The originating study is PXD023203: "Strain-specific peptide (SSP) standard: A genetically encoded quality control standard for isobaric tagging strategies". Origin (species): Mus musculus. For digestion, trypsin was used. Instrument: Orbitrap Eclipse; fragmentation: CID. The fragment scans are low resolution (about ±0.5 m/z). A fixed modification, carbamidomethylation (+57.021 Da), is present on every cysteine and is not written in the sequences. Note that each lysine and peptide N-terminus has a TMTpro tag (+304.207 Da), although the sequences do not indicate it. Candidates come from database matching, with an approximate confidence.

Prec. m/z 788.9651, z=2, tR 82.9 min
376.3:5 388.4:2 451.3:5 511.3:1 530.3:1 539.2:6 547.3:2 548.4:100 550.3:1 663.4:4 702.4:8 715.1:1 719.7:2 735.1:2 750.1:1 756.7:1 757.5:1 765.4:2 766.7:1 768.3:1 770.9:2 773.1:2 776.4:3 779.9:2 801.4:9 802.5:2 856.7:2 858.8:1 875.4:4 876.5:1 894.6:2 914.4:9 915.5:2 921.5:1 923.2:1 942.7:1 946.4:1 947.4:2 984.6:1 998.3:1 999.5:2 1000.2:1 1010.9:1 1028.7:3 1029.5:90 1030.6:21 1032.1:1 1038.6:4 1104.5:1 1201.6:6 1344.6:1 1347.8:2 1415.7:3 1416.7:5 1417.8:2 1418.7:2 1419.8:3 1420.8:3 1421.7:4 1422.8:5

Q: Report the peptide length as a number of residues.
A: 8 residues in total.

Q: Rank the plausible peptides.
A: AYYVLDPK
Match confidence: 0.99

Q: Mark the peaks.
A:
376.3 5 b1
388.4 2 unknown
451.3 5 y1
511.3 1 unknown
530.3 1 unknown
539.2 6 b2
547.3 2 unknown
548.4 100 y2
550.3 1 unknown
663.4 4 y3
702.4 8 b3
715.1 1 unknown
719.7 2 unknown
735.1 2 unknown
750.1 1 unknown
756.7 1 unknown
757.5 1 unknown
765.4 2 unknown
766.7 1 unknown
768.3 1 unknown
770.9 2 unknown
773.1 2 unknown
776.4 3 y4
779.9 2 unknown
801.4 9 b4
802.5 2 b4 M+1
856.7 2 unknown
858.8 1 unknown
875.4 4 y5
876.5 1 y5 M+1
894.6 2 unknown
914.4 9 b5
915.5 2 b5 M+1
921.5 1 unknown
923.2 1 unknown
942.7 1 unknown
946.4 1 unknown
947.4 2 unknown
984.6 1 unknown
998.3 1 unknown
999.5 2 unknown
1000.2 1 unknown
1010.9 1 unknown
1028.7 3 unknown
1029.5 90 b6
1030.6 21 b6 M+1
1032.1 1 unknown
1038.6 4 y6
1104.5 1 unknown
1201.6 6 y7
1344.6 1 unknown
1347.8 2 unknown
1415.7 3 unknown
1416.7 5 unknown
1417.8 2 unknown
1418.7 2 unknown
1419.8 3 unknown
1420.8 3 unknown
1421.7 4 unknown
1422.8 5 unknown

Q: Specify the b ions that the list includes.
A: b1, b2, b3, b4, b5 and b6.